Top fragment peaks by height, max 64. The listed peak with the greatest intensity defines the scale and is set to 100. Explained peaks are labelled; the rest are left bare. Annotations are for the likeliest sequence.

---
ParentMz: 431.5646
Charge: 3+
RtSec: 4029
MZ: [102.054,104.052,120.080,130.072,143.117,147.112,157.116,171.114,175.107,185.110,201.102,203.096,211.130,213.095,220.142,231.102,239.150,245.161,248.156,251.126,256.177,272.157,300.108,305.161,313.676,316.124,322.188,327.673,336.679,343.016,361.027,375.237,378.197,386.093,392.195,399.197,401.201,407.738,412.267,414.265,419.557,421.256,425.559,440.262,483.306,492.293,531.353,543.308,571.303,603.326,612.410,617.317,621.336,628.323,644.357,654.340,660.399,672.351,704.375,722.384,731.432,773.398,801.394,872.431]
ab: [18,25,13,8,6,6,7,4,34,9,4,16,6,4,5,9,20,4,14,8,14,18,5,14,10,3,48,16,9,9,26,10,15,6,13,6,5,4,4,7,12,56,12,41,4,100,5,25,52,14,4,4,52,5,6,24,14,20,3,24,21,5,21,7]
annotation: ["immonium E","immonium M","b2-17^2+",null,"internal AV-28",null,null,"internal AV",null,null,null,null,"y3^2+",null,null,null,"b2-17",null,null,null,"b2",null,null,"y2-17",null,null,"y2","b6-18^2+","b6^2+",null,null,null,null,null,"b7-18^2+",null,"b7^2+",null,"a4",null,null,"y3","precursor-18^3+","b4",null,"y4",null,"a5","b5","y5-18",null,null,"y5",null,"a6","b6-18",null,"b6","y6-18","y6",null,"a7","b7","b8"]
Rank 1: VRPSMTEAVFR
Confidence in the match: 0.99
Mods: none | Elemental formula: C56H93N17O16S | Precursor error: +1.0 ppm | Share of listed intensity explained: 68% | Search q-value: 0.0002 | Stretches of unproven order: V1-R2, P3-S4, F10-R11

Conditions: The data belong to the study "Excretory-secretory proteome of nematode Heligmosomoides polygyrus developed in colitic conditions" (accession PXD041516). Taxon: Heligmosomoides polygyrus bakeri. Sample details: material: excretory-secretory products; time: L4 stage (6 days post infection). The peptides come from proteins digested with trypsin. The mass spectrometer used for acquisition was LTQ Orbitrap Elite.